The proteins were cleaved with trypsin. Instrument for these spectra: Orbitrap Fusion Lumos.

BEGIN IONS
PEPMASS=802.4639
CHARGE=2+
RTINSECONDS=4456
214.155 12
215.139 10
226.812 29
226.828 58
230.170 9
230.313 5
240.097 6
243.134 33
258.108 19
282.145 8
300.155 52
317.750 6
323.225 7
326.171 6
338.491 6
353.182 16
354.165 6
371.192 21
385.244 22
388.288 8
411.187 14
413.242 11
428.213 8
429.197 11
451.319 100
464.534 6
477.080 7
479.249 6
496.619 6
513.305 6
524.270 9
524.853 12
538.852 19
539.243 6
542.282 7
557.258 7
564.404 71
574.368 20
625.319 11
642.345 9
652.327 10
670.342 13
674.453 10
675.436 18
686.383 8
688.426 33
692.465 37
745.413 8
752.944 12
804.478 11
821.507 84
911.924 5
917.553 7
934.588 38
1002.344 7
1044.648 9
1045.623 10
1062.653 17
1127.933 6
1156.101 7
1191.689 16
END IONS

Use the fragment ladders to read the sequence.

For precursor m/z 802.4639 and charge 2+: neutral mass 1602.913 Da.

y ladder from the C-terminus, baseline water + proton = 19.018:
y1 451.319: +432.301 = K(+304.21)
y2 564.404: +113.085 = L/I
y3 692.465: +128.061 = Q
y4 821.507: +129.042 = E
y5 934.588: +113.081 = L/I
y6 1062.653: +128.065 = Q
y7 1191.689: +129.036 = E
Step from the last y ion to MH+: 412.23 = an unread stretch

b ions read from the N-terminal end; the starting point is a proton (1.007):
b2 243.134: +242.127 = a gap that could be E + L/I
b3 300.155: +57.021 = G
b4 413.242: +113.087 = L/I
b5 542.282: +129.040 = E
b6 670.342: +128.060 = Q

That gives [242.127]GLEQLEQLK[+304.2071]; these steps do not settle the rest. Mass does not tell L from I, so L stands for either.

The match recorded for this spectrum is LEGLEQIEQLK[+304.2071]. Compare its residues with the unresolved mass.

Gap 242.127 -> LE (242.127)
The peptide's calculated mass is 1602.915 Da.

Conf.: 0.99
Peaks accounted for: 451.319 is y1, 564.404 is y2, 692.465 is y3, 821.507 is y4, 934.588 is y5, 1062.653 is y6, 1191.689 is y7, 243.134 is b2, 300.155 is b3, 413.242 is b4, 542.282 is b5, 670.342 is b6, 674.453 is y3-18, 675.436 is y3-17, 804.478 is y4-17, 1045.623 is y6-17, 282.145 is b3-18, 524.270 is b5-18, 652.327 is b6-18, 215.139 is a2, 385.244 is a4, 642.345 is a6, 240.097 is internal EQ-18, 258.108 is internal EQ, 353.182 is internal LEQ-18, 371.192 is internal LEQ, 428.213 is internal GLEQ, 429.197 is internal EGLE